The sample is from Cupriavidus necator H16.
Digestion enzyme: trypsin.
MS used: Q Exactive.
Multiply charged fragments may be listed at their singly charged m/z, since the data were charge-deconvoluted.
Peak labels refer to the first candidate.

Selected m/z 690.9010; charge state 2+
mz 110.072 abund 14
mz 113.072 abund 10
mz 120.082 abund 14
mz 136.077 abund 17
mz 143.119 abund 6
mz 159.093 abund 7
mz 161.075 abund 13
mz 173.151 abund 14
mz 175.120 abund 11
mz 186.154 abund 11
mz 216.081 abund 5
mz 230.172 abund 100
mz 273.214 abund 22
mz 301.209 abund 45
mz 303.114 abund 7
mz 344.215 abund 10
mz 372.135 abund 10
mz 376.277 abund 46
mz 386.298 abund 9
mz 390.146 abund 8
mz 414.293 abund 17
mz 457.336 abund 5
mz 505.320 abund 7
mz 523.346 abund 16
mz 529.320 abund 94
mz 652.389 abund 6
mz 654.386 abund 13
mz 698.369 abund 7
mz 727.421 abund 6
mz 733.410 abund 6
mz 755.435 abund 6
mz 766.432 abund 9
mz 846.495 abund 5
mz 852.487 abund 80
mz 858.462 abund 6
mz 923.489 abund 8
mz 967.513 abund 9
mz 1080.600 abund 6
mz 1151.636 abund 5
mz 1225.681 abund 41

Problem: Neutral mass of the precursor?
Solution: 1379.787 Da [(m/z − 1.00728) × 2].

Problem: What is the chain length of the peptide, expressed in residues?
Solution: Its length is 8 residues.

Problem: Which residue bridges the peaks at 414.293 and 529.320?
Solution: Measured gap 115.027 versus residue mass 115.027: a match to aspartate (D).

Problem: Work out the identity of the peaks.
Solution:
ion	m/z
y1	376.277
y2	523.346
y3	654.386
y4	755.435
y5	852.487
y6	967.513
y7	1080.600
b1	301.209
b2	414.293
b3	529.320
b5	727.421
b6	858.462
a1	273.214
a2	386.298
Imm-F	120.082
whole tag	230.172

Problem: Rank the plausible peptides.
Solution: (tmt)-AIDPTMFK(tmt)
Conf.: very high, 99%

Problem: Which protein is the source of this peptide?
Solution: Phosphomannomutase (manB2, Q0K7R0), residues 2 to 9.

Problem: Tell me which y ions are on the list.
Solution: y1, y2, y3, y4, y5, y6 and y7.

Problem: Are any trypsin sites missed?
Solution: Missed sites: 0.